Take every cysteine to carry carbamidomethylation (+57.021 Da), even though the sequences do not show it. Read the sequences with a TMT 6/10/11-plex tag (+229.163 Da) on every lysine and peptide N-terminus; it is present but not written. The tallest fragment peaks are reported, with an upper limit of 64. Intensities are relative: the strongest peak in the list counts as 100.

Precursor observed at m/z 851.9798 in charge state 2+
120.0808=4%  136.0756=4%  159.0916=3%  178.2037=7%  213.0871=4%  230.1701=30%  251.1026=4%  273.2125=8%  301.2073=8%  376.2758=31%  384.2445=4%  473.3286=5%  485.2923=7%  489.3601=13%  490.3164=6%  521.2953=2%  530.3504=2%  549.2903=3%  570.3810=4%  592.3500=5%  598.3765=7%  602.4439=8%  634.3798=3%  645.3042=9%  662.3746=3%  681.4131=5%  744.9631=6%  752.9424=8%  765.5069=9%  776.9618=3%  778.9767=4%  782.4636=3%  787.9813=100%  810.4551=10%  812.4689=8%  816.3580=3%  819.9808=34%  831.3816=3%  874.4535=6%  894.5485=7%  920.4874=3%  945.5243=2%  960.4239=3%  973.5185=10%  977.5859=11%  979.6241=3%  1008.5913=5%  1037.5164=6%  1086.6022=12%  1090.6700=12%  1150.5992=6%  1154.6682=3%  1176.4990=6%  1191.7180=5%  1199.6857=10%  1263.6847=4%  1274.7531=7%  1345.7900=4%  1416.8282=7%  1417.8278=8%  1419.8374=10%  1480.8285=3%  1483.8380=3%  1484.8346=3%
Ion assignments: p-CH4SO++ = 819.98; y1 = 376.28; whole tag = 230.17; y2 = 489.36; y7-CH4SO = 1090.67; y6-CH4SO = 977.59; y4 = 765.51; a1 = 273.21; y3 = 602.44; b1 = 301.21; b4-CH4SO = 598.38; y5 = 894.55; b3-CH4SO = 485.29; b8-CH4SO = 1150.60; b7-CH4SO = 1037.52; b6-CH4SO = 874.45; y8-CH4SO = 1191.72; b2-CH4SO = 384.24; b9-CH4SO = 1263.68; Y immonium = 136.08; b3 = 549.29; a4 = 634.38; y7 = 1154.67; b4 = 662.37; y6++ = 521.30
Peptide: AM(ox)TLM(ox)EYLIK [0.99]
Mods: oxidation on M2 and oxidation on M5
Molecular formula: C71[13C]8H133N13[15N]2O21S2
Calculated mass: 1701.9451 Da
Explained intensity: 43%
Source protein: Epsin-1 (Epn1, Q80VP1)
Position in protein: 77-86
Order taken from the database: M2-T3

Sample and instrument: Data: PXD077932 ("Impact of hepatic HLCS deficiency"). Origin (species): Mus musculus. The sample: run type: fraction series; material: liver; genotype: Hlcs floxed; time: 24 h fasted; tmt mix: eGFP-injected control and iCre-injected Hlcs liver knockout; fraction: 10. Protease for the digest: trypsin. How were the spectra acquired? On Orbitrap Fusion Lumos, using HCD.